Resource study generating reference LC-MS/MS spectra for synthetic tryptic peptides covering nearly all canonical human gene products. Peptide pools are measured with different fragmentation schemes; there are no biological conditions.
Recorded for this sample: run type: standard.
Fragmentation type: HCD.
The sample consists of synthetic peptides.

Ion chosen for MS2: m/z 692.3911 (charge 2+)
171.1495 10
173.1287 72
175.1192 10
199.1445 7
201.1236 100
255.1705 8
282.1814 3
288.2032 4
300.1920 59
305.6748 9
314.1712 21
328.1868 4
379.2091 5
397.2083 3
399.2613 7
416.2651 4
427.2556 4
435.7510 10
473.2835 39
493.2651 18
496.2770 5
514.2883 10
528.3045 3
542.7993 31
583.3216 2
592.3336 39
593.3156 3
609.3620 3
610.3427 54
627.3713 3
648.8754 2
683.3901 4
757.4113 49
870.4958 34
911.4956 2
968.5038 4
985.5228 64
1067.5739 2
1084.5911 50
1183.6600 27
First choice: SIVVDLFHGQLR (confident, 99%)
Chemical formula: C63H102N18O17 | Calculated monoisotopic mass: 1382.7670 Da | Share of listed intensity explained: 96% | Bond coverage: 11 of 11
Peak identities:
171.1495 10 int. VV-CO
173.1287 72 a2+
175.1192 10 y1+
199.1445 7 int. VV
201.1236 100 b2+
255.1705 8 ?
282.1814 3 b3-H2O+
288.2032 4 y2+
300.1920 59 b3+
305.6748 9 ?
314.1712 21 int. VVD
328.1868 4 int. VDL
379.2091 5 y6++
397.2083 3 ?
399.2613 7 b4+
416.2651 4 y3+
427.2556 4 int. IVVD
435.7510 10 y7++
473.2835 39 y4+
493.2651 18 y8++
496.2770 5 b5-H2O+
514.2883 10 b5+
528.3045 3 ?
542.7993 31 y9++
583.3216 2 ?
592.3336 39 y10++
593.3156 3 y5-NH3+
609.3620 3 b6-H2O+
610.3427 54 y5+
627.3713 3 b6+
648.8754 2 y11++
683.3901 4 parent-H2O++
757.4113 49 y6+
870.4958 34 y7+
911.4956 2 b8+
968.5038 4 ?
985.5228 64 y8+
1067.5739 2 y9-NH3+
1084.5911 50 y9+
1183.6600 27 y10+